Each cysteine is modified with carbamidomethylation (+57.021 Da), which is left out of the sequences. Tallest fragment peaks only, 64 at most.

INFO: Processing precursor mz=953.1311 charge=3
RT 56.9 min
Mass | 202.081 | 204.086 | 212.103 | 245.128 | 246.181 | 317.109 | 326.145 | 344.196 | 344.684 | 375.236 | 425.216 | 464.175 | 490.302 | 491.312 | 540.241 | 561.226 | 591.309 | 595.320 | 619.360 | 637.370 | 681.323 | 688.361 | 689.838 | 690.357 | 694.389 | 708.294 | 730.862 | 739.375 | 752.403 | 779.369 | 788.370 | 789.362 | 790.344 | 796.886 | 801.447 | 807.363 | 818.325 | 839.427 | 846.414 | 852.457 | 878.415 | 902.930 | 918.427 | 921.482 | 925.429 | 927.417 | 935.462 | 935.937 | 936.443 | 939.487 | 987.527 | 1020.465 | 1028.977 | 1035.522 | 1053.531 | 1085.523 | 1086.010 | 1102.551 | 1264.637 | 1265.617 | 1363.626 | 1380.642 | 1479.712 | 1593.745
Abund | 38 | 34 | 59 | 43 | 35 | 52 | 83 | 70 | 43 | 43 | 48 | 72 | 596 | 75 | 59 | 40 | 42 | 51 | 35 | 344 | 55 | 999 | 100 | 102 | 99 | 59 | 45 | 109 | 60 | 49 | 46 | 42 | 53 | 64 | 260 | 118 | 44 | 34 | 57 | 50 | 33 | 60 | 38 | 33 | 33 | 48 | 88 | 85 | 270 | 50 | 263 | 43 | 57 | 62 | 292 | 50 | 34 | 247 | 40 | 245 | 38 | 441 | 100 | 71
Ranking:
- KHTVEVGTSNPNNVDYDWLPSETVR [0.99]
Modified residues: none | Formula: C124H189N35O43 | Calculated monoisotopic mass: 2856.3678 Da | Error: +1.3 ppm | Bonds covered: 15 of 24 | Measured neutral mass: 2856.371 Da | Stretches of unproven order: K1-E5, G7-T8, P11-N12, S21-E22, T23-R25
Fragment annotation:
  688.361 y6
  1380.642 y11
  1053.531 b10
  987.527 y8
  801.447 y7
  1102.551 y9
  1265.617 y10
  739.375 b14^2+
  689.838 b13^2+
  1479.712 y12
  694.389 b6
  935.937 b17^2+
  326.145 int NPN
  1593.745 y13
  796.886 b15^2+
  1035.522 b10-18
  902.930 y15^2+
  212.103 int NP
  540.241 int PNNVD
  1028.977 b18^2+
  681.323 b13-17^2+
  595.320 b5
  852.457 b8
  939.487 b9
  1085.523 b19^2+
  425.216 int PNNV
  927.417 b17-17^2+
  788.370 b15-17^2+
  730.862 b14-17^2+
  344.684 y6^2+
  375.236 y3
  1020.465 b18-17^2+
  591.309 y5
  1264.637 b12
  1363.626 y11-17
  202.081 int SN
  878.415 b16^2+
  921.482 b9-18

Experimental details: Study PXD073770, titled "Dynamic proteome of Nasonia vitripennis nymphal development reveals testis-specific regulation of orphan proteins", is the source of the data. organism=Nasonia vitripennis. Proteins were proteolysed with trypsin. MS used: Q Exactive HF.